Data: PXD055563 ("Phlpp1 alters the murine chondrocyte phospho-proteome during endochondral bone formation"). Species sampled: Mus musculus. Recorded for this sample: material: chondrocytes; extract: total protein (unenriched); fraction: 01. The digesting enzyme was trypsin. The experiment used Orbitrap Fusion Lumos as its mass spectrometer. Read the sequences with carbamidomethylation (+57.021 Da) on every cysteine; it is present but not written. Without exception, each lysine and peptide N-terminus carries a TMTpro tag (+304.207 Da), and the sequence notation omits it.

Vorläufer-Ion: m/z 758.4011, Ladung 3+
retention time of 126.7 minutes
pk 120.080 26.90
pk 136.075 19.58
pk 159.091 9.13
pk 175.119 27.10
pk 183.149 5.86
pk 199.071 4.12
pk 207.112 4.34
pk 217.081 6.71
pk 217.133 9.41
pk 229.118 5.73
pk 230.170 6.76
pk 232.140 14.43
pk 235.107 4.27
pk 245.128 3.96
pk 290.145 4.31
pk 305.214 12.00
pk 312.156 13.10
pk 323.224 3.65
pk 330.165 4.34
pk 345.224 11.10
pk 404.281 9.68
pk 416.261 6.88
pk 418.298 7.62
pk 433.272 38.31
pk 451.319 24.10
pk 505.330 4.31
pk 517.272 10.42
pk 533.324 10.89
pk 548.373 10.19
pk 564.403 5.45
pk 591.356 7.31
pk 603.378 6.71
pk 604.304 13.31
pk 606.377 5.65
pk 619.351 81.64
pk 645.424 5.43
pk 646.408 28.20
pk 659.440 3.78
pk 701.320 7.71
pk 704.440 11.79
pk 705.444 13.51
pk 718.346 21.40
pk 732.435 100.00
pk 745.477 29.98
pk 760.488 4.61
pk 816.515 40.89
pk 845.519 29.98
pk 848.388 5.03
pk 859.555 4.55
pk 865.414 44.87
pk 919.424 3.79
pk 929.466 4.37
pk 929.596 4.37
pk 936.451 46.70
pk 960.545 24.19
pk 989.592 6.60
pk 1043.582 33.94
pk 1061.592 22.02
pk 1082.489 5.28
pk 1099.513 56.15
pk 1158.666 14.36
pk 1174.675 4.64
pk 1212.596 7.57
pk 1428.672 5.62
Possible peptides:
- QWLIDTLYAFNSGAVDR: high
Elemental formula: C98[13C]7H158N24[15N]2O30; Precursor mass error: +0.1 ppm; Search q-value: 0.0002; From protein: 26S proteasome non-ATPase regulatory subunit 13 (Psmd13, Q9WVJ2); Position in protein: 231-247; Protein's organism: Mus musculus; Measured neutral mass: 2272.181 Da
Interpreted peaks:
120.080 → immonium F
136.075 → immonium Y
159.091 → immonium W
175.119 → y1+
199.071 → internal DT-H2O
207.112 → internal YA-CO
217.081 → internal DT
229.118 → internal ID
235.107 → internal YA
290.145 → y2+
305.214 → intact tag
312.156 → internal IDT-H2O
330.165 → internal IDT
433.272 → b1+
517.272 → y5+
591.356 → a2+
604.304 → y6+
619.351 → b2+
701.320 → y7-NH3+
704.440 → a3+
718.346 → y7+
732.435 → b3+
845.519 → b4+
848.388 → y8-NH3+
865.414 → y8+
919.424 → y9-NH3+
936.451 → y9+
960.545 → b5+
1043.582 → b6-H2O+
1061.592 → b6+
1082.489 → y10-NH3+
1099.513 → y10+
1174.675 → b7+
1212.596 → y11+
1428.672 → y13+